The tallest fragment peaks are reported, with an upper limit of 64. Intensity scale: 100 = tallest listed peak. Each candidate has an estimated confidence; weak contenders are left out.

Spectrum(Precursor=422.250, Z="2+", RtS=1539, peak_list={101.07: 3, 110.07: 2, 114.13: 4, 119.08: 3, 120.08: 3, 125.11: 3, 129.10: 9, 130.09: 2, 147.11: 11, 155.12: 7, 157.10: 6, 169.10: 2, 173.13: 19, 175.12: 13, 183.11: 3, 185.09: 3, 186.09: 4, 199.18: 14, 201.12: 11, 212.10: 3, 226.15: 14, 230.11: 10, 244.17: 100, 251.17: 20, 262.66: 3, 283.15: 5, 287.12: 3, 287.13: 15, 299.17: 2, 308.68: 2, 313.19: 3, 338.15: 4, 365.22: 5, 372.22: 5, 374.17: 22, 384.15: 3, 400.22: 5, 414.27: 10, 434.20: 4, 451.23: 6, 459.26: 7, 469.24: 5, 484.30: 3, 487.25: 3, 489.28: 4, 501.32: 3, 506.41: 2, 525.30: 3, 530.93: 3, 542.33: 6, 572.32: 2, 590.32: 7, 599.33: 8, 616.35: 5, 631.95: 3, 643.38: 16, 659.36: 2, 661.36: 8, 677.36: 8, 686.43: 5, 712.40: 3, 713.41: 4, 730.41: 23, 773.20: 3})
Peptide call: LSTQGIPK, 0.99
PTMs: none
Calculated monoisotopic mass: 842.4862 Da
Intensity explained: 62%
Backbone bonds with an ion: 7 of 7
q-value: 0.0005
Neutral mass: 842.485 Da
Order taken from the database: none
Ions assigned: imm Q (101.07), y1-H2O (129.10), y1-NH3 (130.09), y1 (147.11), a2 (173.13), b2-H2O (183.11), int(QG) (186.09), b2 (201.12), int(TQ-H2O) (212.10), y2-H2O (226.15), int(TQ) (230.11), y2 (244.17), int(TQG) (287.13), int(QGI) (299.17), y6-H2O++ (313.19), int(STQG) (374.17), int(TQGI) (400.22), y4 (414.27), a5 (459.26), b5-H2O (469.24), b5 (487.25), y5-NH3 (525.30), y5 (542.33), y6 (643.38), y7-H2O (712.40), y7 (730.41)

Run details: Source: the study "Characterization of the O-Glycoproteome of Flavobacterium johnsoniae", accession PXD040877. The sample analysed here came from Flavobacterium johnsoniae UW101. The sample: strain: UW101; extract: SDS-PAGE gel bands, trypsin digest. Digestion enzyme: trypsin. Spectrometer: Orbitrap Fusion Lumos.